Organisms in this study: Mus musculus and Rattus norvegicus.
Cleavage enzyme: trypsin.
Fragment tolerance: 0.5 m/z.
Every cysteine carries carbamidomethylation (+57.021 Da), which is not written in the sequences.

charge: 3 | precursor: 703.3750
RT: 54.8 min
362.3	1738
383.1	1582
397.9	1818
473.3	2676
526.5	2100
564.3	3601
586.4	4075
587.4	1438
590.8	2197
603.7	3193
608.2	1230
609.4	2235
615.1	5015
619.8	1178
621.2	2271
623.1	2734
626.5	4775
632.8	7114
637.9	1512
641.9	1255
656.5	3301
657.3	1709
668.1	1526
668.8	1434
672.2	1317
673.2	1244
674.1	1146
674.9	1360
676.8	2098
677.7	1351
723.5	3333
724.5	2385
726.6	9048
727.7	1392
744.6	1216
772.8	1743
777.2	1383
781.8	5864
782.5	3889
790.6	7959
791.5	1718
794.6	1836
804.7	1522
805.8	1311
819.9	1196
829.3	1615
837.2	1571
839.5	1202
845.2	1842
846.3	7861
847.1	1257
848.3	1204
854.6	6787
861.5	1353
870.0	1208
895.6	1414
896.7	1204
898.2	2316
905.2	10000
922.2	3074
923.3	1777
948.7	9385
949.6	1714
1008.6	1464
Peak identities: 473.3 y4 | 586.4 y5 +L | 723.5 y6 +H | 794.6 y7 +A | 526.5 y9^2 +KE | 590.8 y10^2 +E | 626.5 y11^2 +A | 726.6 y13^2 +SL | 790.6 y14^2 +Q | 854.6 y15^2 +Q | 905.2 y16^2 +T | 603.7 y16^3 | 948.7 y17^2 +S | 632.8 y17^3 | 656.5 y18^3 +A | 744.6 b7 | 383.1 b4-18 | 839.5 b8-18 | 587.4 y5 iso1
Peptide matches:
1) [Formyl]-LASTQQSLAEKEAHLANLR | 75%
2) anything else | 25%